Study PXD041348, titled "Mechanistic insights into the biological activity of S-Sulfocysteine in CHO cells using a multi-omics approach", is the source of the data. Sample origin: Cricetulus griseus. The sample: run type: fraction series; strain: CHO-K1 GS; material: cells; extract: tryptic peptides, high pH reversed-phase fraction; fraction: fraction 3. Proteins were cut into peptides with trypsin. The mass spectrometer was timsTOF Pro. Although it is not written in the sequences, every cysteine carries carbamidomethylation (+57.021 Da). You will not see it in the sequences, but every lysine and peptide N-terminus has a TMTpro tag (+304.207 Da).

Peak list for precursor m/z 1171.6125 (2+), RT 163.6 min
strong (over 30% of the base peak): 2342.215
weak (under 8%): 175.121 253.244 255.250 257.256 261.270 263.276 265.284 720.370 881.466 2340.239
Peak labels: 175.121 y1+ +R | 720.370 y6+ | 881.466 b5+ | 2342.215 precursor+
Peptide call: AVYQDMPLIWTPGYLDR
Est. probability: 0.60